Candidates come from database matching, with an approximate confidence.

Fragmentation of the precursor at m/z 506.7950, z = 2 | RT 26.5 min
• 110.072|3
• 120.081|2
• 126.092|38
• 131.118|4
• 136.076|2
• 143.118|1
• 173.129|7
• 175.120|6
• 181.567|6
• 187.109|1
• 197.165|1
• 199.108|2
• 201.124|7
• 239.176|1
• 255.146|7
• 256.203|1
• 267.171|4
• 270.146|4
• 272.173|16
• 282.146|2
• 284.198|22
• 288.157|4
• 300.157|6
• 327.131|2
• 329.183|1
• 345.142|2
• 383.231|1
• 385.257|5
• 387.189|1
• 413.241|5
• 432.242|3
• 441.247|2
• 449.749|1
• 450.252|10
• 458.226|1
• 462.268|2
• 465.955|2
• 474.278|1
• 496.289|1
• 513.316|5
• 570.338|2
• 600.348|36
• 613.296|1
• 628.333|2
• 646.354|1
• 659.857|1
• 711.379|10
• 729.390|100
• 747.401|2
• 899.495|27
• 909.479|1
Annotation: 175.12 is y1; 272.17 is y2; 385.26 is y3; 513.32 is y4; 600.35 is y5; 729.39 is y6; 899.50 is y7; 450.25 is y7^2+; 284.20 is b2; 413.24 is b3; 628.33 is b5; 255.15 is y2-NH3; 496.29 is y4-NH3; 711.38 is y6-H2O; 441.25 is y7-H2O^2+; 267.17 is b2-NH3; 256.20 is a2; 282.15 is int(K[Acetyl]E-H2O); 300.16 is int(K[Acetyl]E); 327.13 is int(ESQ-H2O); 329.18 is int(SQL); 345.14 is int(ESQ); 387.19 is int(K[Acetyl]ES); 458.23 is int(ESQL); 126.09 is immonium K(ac)-NH3; 143.12 is immonium K(ac)
Peptide: LK[Acetyl]ESQLPR
Probability: 0.99
Precursor mass error: +4.1 ppm
Intensity explained: 84%
Bond coverage: 7 of 7
From protein: DNA-directed RNA polymerases I, II, and III subunit RPABC1 (RPB5, P20434)
Protein positions: 170-177
Species: Saccharomyces cerevisiae
Precursor neutral mass: 1011.575 Da

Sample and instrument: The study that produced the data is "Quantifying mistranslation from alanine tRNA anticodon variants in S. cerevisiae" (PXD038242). The sample was prepared from Saccharomyces cerevisiae. Recorded for this sample: material: cells; medium: medium lacking leucine and uracil. Protein cleavage by trypsin. For these measurements the instrument was Orbitrap Eclipse and fragmentation was done by HCD.